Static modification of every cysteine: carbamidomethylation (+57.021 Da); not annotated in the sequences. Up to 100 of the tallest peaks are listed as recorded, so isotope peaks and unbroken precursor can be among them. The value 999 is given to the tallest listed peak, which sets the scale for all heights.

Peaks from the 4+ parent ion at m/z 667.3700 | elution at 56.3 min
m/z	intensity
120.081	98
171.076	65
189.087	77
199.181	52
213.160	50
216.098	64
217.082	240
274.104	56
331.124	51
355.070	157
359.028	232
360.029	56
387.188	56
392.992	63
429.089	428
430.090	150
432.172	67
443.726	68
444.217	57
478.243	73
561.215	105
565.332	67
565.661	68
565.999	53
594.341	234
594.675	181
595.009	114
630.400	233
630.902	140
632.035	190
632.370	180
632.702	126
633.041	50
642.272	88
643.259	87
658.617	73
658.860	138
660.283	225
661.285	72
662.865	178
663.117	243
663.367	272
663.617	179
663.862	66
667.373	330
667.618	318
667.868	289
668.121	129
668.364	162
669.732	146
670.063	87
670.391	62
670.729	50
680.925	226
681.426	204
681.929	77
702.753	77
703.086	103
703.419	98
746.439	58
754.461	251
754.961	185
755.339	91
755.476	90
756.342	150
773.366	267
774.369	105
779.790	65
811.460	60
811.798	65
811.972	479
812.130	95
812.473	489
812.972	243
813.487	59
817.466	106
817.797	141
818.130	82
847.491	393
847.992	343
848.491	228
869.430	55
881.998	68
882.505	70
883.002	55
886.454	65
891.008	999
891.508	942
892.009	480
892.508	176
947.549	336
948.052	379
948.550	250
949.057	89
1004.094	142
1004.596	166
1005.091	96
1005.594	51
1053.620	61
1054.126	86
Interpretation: TDNTEVLLSADFTGAIKVFVNKRK
Reliability: 0.99
Intensity explained: 79%
Bond coverage: 12 of 23
Neutral mass: 2665.451 Da
Fragment annotation: y11++ (630.40), y12++ +T (680.93), y13++ +F (754.46), y14++ +D (811.97), y15++ +A (847.49), y15+++ (565.33), y16++ +S (891.01), y16+++ (594.34), y17++ +L (947.55), y17+++ (632.04), y18++ +L (1004.09), y18+++ (669.73), y19++ +V (1053.62), y19+++ (702.75), y22+++ +NTE (817.47), b2+ +TD (217.08), b3+ +N (331.12), b4+ +T (432.17), b5+ +E (561.22), b6+ +V (660.28), b7+ +L (773.37), b8+ +L (886.45), y16-H2O++ (882.00), b6-H2O+ (642.27), b6-NH3+ (643.26), b7-NH3+ (756.34), b8-NH3+ (869.43), a2+ (189.09), prec-H2O++++ (662.87), prec-NH3++++ (663.12), int VL (213.16), int NT (216.10), int SAD (274.10), int LSAD (387.19), imm(F) (120.08), y15+++ isotope (565.66), y15+++ 2nd isotope (566.00), y16+++ isotope (594.68), y16+++ 2nd isotope (595.01), y11++ isotope (630.90), y17+++ isotope (632.37), y17+++ 2nd isotope (632.70), y17+++ 3rd isotope (633.04), b6+ isotope (661.29), prec-NH3++++ isotope (663.37), prec-NH3++++ 2nd isotope (663.62), prec-NH3++++ 3rd isotope (663.86), y18+++ isotope (670.06), y12++ isotope (681.43), y12++ 2nd isotope (681.93), y19+++ isotope (703.09), y19+++ 2nd isotope (703.42), y13++ isotope (754.96), b7+ isotope (774.37), y14++ isotope (812.47), y14++ 2nd isotope (812.97), y22+++ isotope (817.80), y22+++ 2nd isotope (818.13), y15++ isotope (847.99), y15++ 2nd isotope (848.49), y16-H2O++ isotope (882.51), y16-H2O++ 2nd isotope (883.00), y16++ isotope (891.51), y16++ 2nd isotope (892.01), y16++ 3rd isotope (892.51), y17++ isotope (948.05), y17++ 2nd isotope (948.55), y17++ 3rd isotope (949.06), y18++ isotope (1004.60), y18++ 2nd isotope (1005.09), y18++ 3rd isotope (1005.59), y19++ isotope (1054.13)

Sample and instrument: Organism: Homo sapiens. Enzymatic digestion was performed using trypsin. The fragmentation method was HCD.